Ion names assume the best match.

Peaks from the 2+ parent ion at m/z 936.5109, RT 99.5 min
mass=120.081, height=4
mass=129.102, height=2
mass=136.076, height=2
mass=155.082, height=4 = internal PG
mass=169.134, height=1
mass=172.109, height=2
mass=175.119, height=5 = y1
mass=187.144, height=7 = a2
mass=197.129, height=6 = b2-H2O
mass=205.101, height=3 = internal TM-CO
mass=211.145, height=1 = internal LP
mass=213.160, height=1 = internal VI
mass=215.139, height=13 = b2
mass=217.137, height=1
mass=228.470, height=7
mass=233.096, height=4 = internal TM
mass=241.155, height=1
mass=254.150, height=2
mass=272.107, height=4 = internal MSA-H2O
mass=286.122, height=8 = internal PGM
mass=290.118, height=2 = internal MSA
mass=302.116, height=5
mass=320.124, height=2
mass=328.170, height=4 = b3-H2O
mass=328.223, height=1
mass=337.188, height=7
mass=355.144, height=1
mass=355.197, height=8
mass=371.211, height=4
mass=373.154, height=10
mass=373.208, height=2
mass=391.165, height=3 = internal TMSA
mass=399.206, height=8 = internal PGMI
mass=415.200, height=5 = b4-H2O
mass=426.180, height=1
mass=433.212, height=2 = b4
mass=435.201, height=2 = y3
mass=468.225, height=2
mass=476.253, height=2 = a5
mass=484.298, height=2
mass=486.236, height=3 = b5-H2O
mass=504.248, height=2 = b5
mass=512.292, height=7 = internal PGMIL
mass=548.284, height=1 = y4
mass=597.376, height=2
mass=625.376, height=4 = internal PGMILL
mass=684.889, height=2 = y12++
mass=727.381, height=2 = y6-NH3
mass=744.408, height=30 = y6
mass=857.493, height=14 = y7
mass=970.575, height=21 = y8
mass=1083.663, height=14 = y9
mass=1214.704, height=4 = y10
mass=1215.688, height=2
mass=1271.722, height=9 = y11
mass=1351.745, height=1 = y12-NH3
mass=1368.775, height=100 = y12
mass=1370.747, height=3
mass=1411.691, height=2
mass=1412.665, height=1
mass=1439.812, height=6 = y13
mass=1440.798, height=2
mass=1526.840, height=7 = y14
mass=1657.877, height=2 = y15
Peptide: ITMSAPGMILLPVIMER - firm
Modifications: none
Formula: C83H146N20O22S3
Error: -0.5 ppm
Explained intensity: 79%
Backbone bonds with an ion: 13 of 16
Protein match: Sideroflexin-2 (SFXN2, Q96NB2)
Position in protein: 233-249
Taxon: Homo sapiens
Precursor neutral mass: 1871.007 Da

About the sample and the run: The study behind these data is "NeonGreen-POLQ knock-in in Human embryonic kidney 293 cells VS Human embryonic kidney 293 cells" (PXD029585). Derived from Homo sapiens. Nuclear extracts (5 mg) immunoprecipitated with mNeonGreen-Trap magnetic agarose beads, on-bead trypsin/LysC digestion, C18 StageTip desalting; label-free nanoLC-MS/MS on Orbitrap Exploris 480. Recorded for this sample: strain: HEK-293T; material: nuclear extract; extract: mNeonGreen-Trap immunoprecipitation. Proteins were subjected to digestion with trypsin. Acquisition details: instrument Orbitrap Exploris 480, fragmentation HCD.